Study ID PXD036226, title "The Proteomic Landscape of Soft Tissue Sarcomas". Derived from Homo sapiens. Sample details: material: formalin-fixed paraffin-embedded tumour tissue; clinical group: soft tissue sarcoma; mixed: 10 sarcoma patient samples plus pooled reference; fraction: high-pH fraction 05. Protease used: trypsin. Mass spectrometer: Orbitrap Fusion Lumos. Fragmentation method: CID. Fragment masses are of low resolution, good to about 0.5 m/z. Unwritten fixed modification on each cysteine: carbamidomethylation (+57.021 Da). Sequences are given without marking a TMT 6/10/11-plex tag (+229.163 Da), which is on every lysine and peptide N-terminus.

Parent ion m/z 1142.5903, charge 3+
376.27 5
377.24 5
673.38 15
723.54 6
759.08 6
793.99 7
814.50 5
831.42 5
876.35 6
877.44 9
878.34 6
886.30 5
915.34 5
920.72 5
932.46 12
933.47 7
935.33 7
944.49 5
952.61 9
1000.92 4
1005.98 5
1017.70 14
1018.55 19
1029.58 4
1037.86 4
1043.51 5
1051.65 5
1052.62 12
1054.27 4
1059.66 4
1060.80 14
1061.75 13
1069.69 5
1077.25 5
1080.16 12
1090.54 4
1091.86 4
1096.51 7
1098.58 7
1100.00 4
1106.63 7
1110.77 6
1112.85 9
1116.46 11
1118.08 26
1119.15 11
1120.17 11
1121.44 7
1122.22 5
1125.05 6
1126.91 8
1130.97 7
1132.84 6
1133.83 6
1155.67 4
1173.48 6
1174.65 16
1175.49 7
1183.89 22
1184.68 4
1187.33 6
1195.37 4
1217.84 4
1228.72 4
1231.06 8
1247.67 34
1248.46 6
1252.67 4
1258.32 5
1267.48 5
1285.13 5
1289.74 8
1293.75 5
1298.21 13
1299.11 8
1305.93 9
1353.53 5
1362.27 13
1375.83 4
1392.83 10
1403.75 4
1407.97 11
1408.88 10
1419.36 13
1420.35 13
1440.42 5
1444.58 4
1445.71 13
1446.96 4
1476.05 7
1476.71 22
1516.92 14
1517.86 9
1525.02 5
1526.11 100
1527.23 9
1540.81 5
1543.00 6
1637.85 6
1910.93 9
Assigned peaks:
ion	m/z
y1	376.27
b10^2	673.38
y5-NH3	814.50
y5	831.42
y6	932.46
y6 iso1	933.47
b16^2	1017.70
y7-H2O	1043.51
b17^2	1060.80
y8	1174.65
y8 iso1	1175.49
b20^2	1247.67
b21^2	1298.21
y9	1305.93
b22^2	1362.27
y10-NH3	1375.83
y10	1392.83
b25-H2O^2	1516.92
b25^2	1526.11
y12	1637.85
y14	1910.93
Peptide call: DHSVAESLNYVASWNMSMLQ(+0.98)TQDLVK (35%); else DHSVAESLNYVASWN(+0.98)MSMLQTQDLVK (25%); else DHSVAESLN(+0.98)YVASWNMSMLQTQDLVK (25%)
Protein: Delta(3,5)-Delta(2,4)-dienoyl-CoA isomerase, mitochondrial (ECH1, Q13011); Location: 284-309